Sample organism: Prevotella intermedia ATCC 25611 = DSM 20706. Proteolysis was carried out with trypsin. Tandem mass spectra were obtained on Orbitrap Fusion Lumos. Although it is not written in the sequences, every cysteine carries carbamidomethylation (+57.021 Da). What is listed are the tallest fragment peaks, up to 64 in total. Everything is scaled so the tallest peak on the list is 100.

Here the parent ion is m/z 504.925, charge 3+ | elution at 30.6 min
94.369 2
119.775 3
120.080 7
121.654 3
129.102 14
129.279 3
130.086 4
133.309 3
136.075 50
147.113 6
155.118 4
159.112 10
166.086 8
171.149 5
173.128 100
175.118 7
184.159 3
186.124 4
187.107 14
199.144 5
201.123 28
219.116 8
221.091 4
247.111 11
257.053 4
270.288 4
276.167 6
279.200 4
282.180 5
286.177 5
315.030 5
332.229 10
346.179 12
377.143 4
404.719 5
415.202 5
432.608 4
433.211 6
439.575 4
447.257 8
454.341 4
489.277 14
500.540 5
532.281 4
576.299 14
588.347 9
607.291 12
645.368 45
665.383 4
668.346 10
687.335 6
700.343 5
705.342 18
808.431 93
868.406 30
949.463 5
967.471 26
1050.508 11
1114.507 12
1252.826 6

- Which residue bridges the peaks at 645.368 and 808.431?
  The gap equals 163.063 and corresponds to tyrosine (Y), which has a residue mass of 163.063.

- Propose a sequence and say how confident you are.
  LSVVM[+15.9949]VYEEDGKK, 99%

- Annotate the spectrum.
  y1	147.113
y3	332.229
y4	447.257
y5	576.299
y6	705.342
y7	868.406
y8	967.471
y9	1114.507
y10^2+	607.291
y12^2+	700.343
b2	201.123
b6	645.368
b7	808.431
y1-H2O	129.102
y1-NH3	130.086
y6-H2O	687.335
y8-H2O	949.463
y9-CH4SO	1050.508
y12-CH4SO^2+	668.346
b3-H2O	282.180
a2	173.128
int. SV-CO	159.112
int. VV-CO	171.149
int. GK	186.124
int. SV	187.107
int. VV	199.144
int. VM[+15.9949]-CO	219.116
int. VM[+15.9949]	247.111
int. SVV	286.177
int. VVM[+15.9949]	346.179
int. SVVM[+15.9949]	433.211
immonium Y	136.075

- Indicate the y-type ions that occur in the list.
  y1, y3, y4, y5, y6, y7, y8, y9, y10 and y12.

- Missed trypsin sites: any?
  Yes, 1; the enzyme did not cut after K12.